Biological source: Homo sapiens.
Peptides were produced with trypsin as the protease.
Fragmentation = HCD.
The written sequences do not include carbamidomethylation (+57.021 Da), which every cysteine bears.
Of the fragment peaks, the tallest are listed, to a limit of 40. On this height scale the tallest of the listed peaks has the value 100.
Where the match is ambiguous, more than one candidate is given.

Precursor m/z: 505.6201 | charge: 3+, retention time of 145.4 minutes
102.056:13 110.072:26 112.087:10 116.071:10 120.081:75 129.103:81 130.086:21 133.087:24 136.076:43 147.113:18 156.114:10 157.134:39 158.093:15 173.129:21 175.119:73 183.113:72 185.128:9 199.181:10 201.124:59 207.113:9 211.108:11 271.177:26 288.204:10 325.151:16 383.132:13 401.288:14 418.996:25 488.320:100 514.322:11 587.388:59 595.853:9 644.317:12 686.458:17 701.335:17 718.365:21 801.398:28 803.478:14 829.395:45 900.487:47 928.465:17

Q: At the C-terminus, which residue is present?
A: R, arginine.

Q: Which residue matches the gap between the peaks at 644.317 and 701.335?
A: The interval measures 57.018 and matches glycine (G), residue mass 57.021.

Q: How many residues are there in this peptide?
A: It contains 13 residues.

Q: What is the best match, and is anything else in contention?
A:
1. (pyro)-QVNYRGQVVSLIR: confident, 99%

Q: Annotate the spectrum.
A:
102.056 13 ?
110.072 26 ?
112.087 10 R-NH3 immonium
116.071 10 ?
120.081 75 ?
129.103 81 ?
130.086 21 ?
133.087 24 ?
136.076 43 Y immonium
147.113 18 ?
156.114 10 ?
157.134 39 ?
158.093 15 y1-NH3
173.129 21 int. SL-CO
175.119 73 y1
183.113 72 a2
185.128 9 ?
199.181 10 ?
201.124 59 int. SL
207.113 9 ?
211.108 11 b2
271.177 26 y2-NH3
288.204 10 y2
325.151 16 b3
383.132 13 ?
401.288 14 y3
418.996 25 ?
488.320 100 y4
514.322 11 y9 2+
587.388 59 y5
595.853 9 y10 2+
644.317 12 b5
686.458 17 y6
701.335 17 b6
718.365 21 ?
801.398 28 a7
803.478 14 ?
829.395 45 b7
900.487 47 ?
928.465 17 b8

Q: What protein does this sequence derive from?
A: Calpain-1 catalytic subunit (CAPN1, P07384), residues 281 to 293.

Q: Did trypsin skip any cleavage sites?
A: Yes, 1: after R5.

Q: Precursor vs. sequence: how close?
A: Theoretical m/z 505.6194; mass error +1.3 ppm.

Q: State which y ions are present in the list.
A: y1, y2, y3, y4, y5, y6, y9 and y10.